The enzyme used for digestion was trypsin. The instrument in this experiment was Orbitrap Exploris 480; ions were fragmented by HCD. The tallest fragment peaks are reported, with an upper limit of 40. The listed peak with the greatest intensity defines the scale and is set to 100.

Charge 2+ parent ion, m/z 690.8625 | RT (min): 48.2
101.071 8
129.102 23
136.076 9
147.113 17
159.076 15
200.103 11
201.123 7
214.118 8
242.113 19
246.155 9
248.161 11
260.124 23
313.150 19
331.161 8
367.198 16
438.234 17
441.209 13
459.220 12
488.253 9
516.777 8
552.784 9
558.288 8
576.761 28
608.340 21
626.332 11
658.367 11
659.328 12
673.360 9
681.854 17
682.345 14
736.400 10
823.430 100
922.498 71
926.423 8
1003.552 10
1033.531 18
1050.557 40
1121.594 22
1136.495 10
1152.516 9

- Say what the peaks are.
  {"imm. Q": 101.071, "y1-H2O": 129.102, "imm. Y": 136.076, "y1": 147.113, "b2": 159.076, "int AQ": 200.103, "b3-H2O": 242.113, "b3": 260.124, "b4-H2O": 313.150, "b4": 331.161, "y3": 367.198, "y4": 438.234, "b5-H2O": 441.209, "b5": 459.220, "y10-H2O²⁺": 516.777, "y11-NH3²⁺": 552.784, "b6": 558.288, "y6": 608.340, "precursor-H2O²⁺": 681.854, "precursor-NH3²⁺": 682.345, "y7": 736.400, "y8": 823.430, "y9": 922.498, "y10-NH3": 1033.531, "y10": 1050.557, "y11": 1121.594}

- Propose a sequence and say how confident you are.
  * TGTAQVSQGLAGYK, probability 0.99